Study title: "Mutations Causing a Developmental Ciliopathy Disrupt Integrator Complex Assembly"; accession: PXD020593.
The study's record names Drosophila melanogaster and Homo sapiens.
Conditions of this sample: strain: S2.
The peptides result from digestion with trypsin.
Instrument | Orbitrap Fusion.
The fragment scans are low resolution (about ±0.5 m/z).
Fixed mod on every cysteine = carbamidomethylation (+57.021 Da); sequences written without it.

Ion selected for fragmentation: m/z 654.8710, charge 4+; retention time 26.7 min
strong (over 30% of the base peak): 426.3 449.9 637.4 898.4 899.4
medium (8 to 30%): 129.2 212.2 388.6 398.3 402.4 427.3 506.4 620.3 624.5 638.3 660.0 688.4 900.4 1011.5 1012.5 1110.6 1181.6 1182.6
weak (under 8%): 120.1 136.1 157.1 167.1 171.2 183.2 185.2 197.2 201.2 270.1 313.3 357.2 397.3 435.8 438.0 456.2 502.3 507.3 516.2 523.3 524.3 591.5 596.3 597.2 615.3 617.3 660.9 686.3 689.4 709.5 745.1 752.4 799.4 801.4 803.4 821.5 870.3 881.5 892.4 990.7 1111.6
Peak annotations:
129.2 → y1-18 or y2-18^2
157.1 → b3^2
313.3 → b3
398.3 → a4
402.4 → b8-18^2
426.3 → b4
427.3 → b4 M+1
449.9 → y8^2
502.3 → y4
506.4 → y9^2 or b5-17
523.3 → b5
617.3 → y5
620.3 → b6-17
624.5 → b12-18^2
637.4 → b6
638.3 → b6 M+1
660.0 → b13-18^2
688.4 → y6
689.4 → y6 M+1
801.4 → y7
821.5 → b8
881.5 → y8-17
892.4 → b9
898.4 → y8
899.4 → y8 M+1
990.7 → y19^2
1011.5 → y9
1012.5 → y9 M+1
1110.6 → y10
1111.6 → y10 M+1
1181.6 → y11
1182.6 → y11 M+1
Candidates:
1) KALIPNPSAEEDAVAVIPLADNLKK, almost certain, 99%
PTMs: none | Calculated monoisotopic mass: 2615.4534 Da | Precursor mass error: +0.6 ppm | Intensity explained: 71% | Taxon: Drosophila melanogaster | Stretches of unproven order: K1-L3, P7-S8, E10-V14, N22-K25